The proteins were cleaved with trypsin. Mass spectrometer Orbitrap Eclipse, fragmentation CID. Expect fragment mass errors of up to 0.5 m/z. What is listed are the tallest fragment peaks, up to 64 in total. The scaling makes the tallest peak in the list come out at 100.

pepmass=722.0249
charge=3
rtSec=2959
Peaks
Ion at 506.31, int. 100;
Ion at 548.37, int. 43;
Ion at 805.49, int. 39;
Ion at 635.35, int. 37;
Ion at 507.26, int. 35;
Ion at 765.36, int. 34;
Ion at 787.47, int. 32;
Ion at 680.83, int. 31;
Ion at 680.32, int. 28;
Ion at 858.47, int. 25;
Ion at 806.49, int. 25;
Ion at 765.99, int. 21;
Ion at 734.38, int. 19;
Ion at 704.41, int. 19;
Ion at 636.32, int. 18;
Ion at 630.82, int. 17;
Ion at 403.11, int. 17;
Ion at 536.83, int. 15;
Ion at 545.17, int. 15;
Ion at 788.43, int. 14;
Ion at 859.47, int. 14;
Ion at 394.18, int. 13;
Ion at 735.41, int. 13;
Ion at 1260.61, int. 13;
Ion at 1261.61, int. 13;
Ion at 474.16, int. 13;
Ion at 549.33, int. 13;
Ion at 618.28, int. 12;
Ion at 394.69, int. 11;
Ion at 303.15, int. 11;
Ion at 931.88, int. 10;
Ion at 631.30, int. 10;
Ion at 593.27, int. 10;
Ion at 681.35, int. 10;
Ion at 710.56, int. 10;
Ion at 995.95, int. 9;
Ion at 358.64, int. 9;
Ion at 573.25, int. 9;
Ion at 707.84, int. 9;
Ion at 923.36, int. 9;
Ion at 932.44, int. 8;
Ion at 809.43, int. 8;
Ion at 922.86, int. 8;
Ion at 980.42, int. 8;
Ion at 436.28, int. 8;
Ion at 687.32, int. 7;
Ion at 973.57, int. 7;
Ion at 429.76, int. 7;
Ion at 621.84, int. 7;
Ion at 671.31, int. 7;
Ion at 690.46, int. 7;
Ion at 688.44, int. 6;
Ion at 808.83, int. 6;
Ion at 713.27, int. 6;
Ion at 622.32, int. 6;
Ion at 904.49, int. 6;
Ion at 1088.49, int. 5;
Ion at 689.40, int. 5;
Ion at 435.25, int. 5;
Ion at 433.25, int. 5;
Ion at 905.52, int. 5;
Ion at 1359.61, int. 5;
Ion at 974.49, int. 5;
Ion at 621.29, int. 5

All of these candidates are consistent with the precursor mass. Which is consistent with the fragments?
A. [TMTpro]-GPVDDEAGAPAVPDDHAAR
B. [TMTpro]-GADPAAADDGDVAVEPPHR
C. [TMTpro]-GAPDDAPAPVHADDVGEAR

The answer is B, [TMTpro]-GADPAAADDGDVAVEPPHR.

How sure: 99%
Fragment assignments:
mz,ion
429.76,b7²⁺
433.25,b2
436.28,y12³⁺
506.31,y4
507.26,y4 isotope
545.17,b9²⁺
548.37,b3
549.33,b3 isotope
573.25,b10²⁺
618.28,y5-NH3
621.84,b11-H2O²⁺
630.82,b11²⁺
635.35,y5
636.32,y5 isotope
671.31,b12-H2O²⁺
680.32,b12²⁺ or y13-H2O²⁺
734.38,y6
765.36,b14²⁺
787.47,b6
805.49,y7
806.49,y7 isotope
808.83,y16²⁺
858.47,b7
859.47,b7 isotope
904.49,y8
973.57,b8
974.49,b8 isotope
995.95,b18²⁺
1088.49,b9
1260.61,b11
1261.61,b11 isotope